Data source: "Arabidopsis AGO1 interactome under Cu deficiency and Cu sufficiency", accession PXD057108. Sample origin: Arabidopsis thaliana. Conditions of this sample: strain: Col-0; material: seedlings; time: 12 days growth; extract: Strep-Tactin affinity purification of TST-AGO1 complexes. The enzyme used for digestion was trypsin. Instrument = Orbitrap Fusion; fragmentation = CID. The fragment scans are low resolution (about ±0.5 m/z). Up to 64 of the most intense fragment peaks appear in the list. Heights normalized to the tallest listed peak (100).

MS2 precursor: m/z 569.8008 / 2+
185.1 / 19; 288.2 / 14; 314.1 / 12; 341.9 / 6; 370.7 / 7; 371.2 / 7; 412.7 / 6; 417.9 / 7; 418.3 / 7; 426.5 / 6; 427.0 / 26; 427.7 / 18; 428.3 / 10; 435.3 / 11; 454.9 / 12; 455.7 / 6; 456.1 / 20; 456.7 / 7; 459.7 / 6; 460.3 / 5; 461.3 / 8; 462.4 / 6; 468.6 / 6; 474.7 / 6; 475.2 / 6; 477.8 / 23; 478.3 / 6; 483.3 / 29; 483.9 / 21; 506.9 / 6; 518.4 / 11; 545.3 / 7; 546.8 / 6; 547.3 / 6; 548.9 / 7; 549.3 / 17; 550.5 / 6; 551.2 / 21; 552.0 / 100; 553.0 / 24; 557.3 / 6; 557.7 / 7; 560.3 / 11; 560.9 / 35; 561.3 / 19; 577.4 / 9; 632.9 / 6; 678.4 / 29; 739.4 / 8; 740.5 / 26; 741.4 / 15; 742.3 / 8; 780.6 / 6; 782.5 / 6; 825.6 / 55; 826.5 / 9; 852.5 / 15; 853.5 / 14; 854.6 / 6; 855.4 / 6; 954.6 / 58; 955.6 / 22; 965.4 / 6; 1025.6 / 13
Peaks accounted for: y2 at 288.2; y3 at 435.3; y4 at 549.3; y5 at 678.4; y6 at 825.6; y7 at 954.6; y7++ at 477.8; y8 at 1025.6; b2 at 185.1; b3 at 314.1; b4 at 461.3; y3-NH3 at 418.3; p-H2O++ at 560.9; y6 iso1 at 826.5; y7 iso1 at 955.6
ID: IAEFENFLR
Match probability: 99%
Modified residues: none; Monoisotopic mass: 1137.5819 Da; Precursor error: +4.6 ppm; Matched intensity: 36%; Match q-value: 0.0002; Observed mass: 1137.587 Da; Residues whose order the peaks leave open: L8-R9